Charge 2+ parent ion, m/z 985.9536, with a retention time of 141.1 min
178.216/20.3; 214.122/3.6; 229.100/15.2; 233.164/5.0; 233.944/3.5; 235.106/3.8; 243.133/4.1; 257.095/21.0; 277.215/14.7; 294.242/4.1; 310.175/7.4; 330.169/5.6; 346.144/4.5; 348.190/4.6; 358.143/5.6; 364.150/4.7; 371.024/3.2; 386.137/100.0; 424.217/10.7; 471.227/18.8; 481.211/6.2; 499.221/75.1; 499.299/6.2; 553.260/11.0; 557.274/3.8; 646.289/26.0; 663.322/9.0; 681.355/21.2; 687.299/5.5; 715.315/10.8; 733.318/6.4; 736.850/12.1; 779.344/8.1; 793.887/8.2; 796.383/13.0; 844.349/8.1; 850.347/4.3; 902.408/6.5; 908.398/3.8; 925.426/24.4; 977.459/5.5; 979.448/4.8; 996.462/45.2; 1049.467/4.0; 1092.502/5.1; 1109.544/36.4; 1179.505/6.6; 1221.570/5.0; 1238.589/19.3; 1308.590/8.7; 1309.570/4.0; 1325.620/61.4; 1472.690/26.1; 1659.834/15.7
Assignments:
y2 +YK: 310.175
y3 +N: 424.217
y4 +E: 553.260
y5 +K: 681.355
y6 +D: 796.383
y7 +E: 925.426
y8 +A: 996.462
y9 +L: 1109.544
y10 +E: 1238.589
y11 +S: 1325.620
y12 +F: 1472.690
y12 2+: 736.850
b2 +C(pyrocam)L: 257.095
b3 +E: 386.137
b4 +L: 499.221
b5 +F: 646.289
b6 +S: 733.318
y7-NH3: 908.398
y10-NH3: 1221.570
y11-NH3: 1308.590
b4-H2O: 481.211
b6-H2O: 715.315
b7-H2O: 844.349
a2: 229.100
a3: 358.143
a4: 471.227
int. FS: 235.106
int. LE: 243.133
int. LFS: 348.190
int. FSE: 364.150
Best candidate: C(pyrocam)LELFSELAEDKENYK
Conf.: 75%

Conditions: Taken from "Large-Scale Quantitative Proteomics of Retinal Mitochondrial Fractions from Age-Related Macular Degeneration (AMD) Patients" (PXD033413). Species of origin: Homo sapiens. Recorded for this sample: material: retinal pigment epithelium, organelle-enriched fraction; clinical group: no AMD (Minnesota Grading System stage 1). The protease used was trypsin. Acquisition instrument: Orbitrap Fusion Lumos.